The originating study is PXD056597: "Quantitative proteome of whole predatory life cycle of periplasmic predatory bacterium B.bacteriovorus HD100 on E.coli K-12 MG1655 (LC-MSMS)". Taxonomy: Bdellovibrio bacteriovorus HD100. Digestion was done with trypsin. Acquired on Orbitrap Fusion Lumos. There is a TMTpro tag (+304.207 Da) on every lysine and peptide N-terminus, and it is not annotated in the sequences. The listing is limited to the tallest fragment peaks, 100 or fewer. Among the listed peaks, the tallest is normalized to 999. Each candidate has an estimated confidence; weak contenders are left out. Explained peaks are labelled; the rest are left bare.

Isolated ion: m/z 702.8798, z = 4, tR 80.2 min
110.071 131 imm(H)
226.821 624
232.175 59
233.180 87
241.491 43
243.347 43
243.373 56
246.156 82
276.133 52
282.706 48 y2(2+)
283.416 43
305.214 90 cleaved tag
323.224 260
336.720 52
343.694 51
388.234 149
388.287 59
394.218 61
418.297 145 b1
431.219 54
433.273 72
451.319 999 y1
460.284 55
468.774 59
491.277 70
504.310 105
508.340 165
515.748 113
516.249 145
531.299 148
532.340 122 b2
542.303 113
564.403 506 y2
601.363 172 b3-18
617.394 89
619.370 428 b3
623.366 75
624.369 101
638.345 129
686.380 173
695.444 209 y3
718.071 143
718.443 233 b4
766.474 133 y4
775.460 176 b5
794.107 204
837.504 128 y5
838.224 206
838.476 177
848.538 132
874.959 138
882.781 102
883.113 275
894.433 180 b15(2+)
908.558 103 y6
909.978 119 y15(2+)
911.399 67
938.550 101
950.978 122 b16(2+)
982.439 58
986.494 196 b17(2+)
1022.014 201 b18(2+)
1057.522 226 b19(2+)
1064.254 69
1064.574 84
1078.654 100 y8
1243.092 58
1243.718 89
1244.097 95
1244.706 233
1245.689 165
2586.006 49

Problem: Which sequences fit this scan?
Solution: INSVGSQASDGWSHGIAAAMLK
Confidence: 0.99

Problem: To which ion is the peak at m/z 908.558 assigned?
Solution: The peak at m/z 908.558 belongs to y6, i.e. the last 6 residues (AAAMLK), charge 1+.

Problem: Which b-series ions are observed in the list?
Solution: b1, b2, b3, b4, b5, b15, b16, b17, b18 and b19.

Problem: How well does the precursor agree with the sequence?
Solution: The error is +0.6 ppm, given a calculated m/z of 702.8794.

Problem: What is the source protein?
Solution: Acyl-coenzyme A dehydrogenase (Bd2174, Q6ML47), residues 692 to 713.